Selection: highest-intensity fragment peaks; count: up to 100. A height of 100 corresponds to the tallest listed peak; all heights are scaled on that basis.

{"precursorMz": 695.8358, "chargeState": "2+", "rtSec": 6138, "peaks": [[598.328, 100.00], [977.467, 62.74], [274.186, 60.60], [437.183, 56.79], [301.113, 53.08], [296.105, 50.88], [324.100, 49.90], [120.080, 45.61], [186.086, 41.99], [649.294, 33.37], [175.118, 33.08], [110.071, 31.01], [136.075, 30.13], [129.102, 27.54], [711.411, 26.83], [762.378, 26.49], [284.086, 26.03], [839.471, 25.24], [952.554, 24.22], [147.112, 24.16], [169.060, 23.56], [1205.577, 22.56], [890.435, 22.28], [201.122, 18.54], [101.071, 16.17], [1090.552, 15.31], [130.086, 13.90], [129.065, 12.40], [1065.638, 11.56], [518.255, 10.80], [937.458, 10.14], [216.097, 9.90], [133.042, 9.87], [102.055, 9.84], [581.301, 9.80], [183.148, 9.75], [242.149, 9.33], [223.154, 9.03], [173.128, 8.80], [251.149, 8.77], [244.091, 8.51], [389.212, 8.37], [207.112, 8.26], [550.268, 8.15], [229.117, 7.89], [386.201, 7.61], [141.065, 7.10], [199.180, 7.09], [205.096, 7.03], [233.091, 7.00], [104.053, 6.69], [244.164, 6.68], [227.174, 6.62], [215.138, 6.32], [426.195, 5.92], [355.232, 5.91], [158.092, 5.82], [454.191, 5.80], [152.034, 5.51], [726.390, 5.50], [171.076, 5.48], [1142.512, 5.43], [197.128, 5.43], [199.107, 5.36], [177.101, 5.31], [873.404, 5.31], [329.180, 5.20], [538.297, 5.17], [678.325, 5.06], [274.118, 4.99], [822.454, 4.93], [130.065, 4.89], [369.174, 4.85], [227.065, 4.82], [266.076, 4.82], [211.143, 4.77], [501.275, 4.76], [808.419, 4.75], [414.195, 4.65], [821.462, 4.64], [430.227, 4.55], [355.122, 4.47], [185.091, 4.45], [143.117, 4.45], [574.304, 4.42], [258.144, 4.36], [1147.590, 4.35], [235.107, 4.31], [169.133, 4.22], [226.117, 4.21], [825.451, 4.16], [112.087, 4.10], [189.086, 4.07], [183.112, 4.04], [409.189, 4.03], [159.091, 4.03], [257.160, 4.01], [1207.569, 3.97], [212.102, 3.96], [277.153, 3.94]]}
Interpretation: GQDLSQIMEDVR
Posterior probability: 0.99
Could also be: none
PTMs: none
Elemental formula: C56H95N17O22S
Monoisotopic mass: 1389.6558 Da
Protein's organism: Sparus aurata
Precursor neutral mass: 1389.657 Da
Identified fragments:
| m/z | ion |
|---|---|
| 175.118 | y(1) +R |
| 274.186 | y(2) +V |
| 389.212 | y(3) +D |
| 518.255 | y(4) +E |
| 649.294 | y(5) +M |
| 762.378 | y(6) +I |
| 890.435 | y(7) +Q |
| 977.467 | y(8) +S |
| 1090.552 | y(9) +L |
| 1205.577 | y(10) +D |
| 186.086 | b(2) +GQ |
| 301.113 | b(3) +D |
| 414.195 | b(4) +L |
| 873.404 | b(8) |
| 257.160 | y(2)-NH3 |
| 169.060 | b(2)-NH3 |
| 284.086 | b(3)-NH3 |
| 158.092 | a(2) |
| 386.201 | a(4) |
| 329.180 | LSQ internal |
| 101.071 | imm(Q) |
| 102.055 | imm(E) |
| 104.053 | imm(M) |
| 112.087 | imm(R-NH3) |

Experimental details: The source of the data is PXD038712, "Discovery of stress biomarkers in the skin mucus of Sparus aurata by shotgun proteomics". Derived from Sparus aurata. The sample: material: skin mucus; treatment: hypoxia. Digest: trypsin. For these measurements the instrument was Q Exactive.